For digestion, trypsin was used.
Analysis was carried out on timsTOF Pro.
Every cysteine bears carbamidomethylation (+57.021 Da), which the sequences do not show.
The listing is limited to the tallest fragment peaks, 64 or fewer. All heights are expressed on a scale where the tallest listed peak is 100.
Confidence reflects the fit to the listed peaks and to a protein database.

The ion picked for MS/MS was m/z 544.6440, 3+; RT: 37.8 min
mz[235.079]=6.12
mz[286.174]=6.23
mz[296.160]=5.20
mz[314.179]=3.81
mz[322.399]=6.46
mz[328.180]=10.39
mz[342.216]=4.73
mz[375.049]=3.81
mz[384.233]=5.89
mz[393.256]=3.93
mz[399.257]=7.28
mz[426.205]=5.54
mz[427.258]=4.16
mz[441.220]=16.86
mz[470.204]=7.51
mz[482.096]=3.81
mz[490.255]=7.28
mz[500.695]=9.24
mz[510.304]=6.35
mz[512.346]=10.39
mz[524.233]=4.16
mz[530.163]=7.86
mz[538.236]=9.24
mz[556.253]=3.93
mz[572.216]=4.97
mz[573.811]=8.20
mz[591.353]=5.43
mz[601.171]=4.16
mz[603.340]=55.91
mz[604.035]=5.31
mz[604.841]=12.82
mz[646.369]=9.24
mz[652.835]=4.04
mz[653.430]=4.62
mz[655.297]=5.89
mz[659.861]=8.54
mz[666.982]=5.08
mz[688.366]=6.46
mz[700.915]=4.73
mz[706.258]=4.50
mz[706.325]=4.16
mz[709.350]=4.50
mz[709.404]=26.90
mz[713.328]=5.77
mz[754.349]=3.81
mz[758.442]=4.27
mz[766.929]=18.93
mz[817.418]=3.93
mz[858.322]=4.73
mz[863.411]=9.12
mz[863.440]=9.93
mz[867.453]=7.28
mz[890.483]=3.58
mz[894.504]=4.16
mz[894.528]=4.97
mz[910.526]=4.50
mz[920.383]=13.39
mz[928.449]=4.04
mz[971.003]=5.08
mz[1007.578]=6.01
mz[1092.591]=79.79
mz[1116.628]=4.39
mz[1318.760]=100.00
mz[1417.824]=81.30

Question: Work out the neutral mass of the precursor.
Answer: 1630.910 Da, from (m/z − 1.00728) × 3.

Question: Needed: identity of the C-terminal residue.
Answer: Arginine, R.

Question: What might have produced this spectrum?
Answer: VDVLLLVPARDEHR
Posterior probability: 0.99
Other candidates: none close

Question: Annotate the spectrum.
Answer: 1318.760 is y11, 1417.824 is y12, 1092.591 is y9, 603.340 is y10²⁺, 766.929 is y13²⁺, 441.220 is y3, 538.236 is y4-H2O, 863.411 is y7-NH3, 399.257 is a4, 490.255 is y8²⁺, 286.174 is a3, 296.160 is b3-H2O, 653.430 is b6, 427.258 is b4, 706.325 is internal-PARDEH, 556.253 is y4

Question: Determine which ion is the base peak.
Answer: The ion observed at m/z 1318.760 is y11. It represents the last 11 residues (LLLVPARDEHR), charge 1+.

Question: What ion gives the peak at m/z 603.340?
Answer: The peak at m/z 603.340 is y10²⁺: the last 10 residues (LLVPARDEHR), charge 2+.

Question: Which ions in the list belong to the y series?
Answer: y3, y4, y8, y9, y10, y11, y12 and y13.